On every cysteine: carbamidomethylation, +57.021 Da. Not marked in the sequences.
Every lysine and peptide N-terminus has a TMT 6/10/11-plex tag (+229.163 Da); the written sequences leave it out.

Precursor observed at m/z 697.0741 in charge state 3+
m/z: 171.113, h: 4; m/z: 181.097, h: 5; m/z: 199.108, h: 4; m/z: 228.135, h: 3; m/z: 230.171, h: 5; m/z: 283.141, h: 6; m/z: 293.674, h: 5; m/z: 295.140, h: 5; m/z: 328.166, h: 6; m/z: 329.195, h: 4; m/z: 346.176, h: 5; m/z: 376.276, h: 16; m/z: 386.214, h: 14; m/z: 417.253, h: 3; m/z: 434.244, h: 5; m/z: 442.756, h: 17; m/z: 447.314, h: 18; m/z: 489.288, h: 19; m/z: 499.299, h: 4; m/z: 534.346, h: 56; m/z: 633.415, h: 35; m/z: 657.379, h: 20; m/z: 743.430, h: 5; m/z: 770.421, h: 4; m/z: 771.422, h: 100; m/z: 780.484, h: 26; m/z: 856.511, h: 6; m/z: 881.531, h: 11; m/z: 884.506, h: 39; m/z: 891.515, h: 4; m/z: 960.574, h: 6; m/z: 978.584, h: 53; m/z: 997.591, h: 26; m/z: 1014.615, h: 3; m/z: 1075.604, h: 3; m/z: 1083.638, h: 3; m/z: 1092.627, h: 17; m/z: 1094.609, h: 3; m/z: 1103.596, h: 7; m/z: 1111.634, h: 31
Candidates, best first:
#1 ATSPANILNPTFVSAK (confident, 99%)
Modifications: only the fixed ones
Molecular formula: C89[13C]8H159N21[15N]2O27
Calculated monoisotopic mass: 2088.1985 Da
Precursor error: +0.9 ppm
Explained intensity: 88%
Observed mass: 2088.200 Da
Cleavage: one end was not made by the enzyme
Order not shown by the fragments: A1-S3, P4-A5
Assigned peaks:
376.276 → y1 +K
447.314 → y2 +A
534.346 → y3 +S
633.415 → y4 +V
780.484 → y5 +F
881.531 → y6 +T
978.584 → y7 +P
1092.627 → y8 +N
489.288 → b3 +ATS
657.379 → b5 +PA
771.422 → b6 +N
884.506 → b7 +I
997.591 → b8 +L
1111.634 → b9 +N
960.574 → y7-H2O
1075.604 → y8-NH3
743.430 → y12-H2O^2+
1094.609 → b9-NH3
856.511 → a7
1083.638 → a9
171.113 → internal-PT-CO
181.097 → internal-PT-H2O
199.108 → internal-PT
228.135 → internal-NI
283.141 → internal-PAN
328.166 → internal-PTF-H2O
346.176 → internal-PTF
230.171 → whole tag

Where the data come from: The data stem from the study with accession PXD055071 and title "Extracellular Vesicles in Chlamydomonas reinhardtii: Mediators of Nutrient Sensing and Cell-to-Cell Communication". The sample comes from Chlamydomonas reinhardtii. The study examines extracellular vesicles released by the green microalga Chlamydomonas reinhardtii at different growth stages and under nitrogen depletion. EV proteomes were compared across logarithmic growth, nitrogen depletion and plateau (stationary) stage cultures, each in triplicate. The sample: material: extracellular vesicles from culture medium. Digested with trypsin. Spectra were acquired by HCD fragmentation; the instrument was Orbitrap Fusion.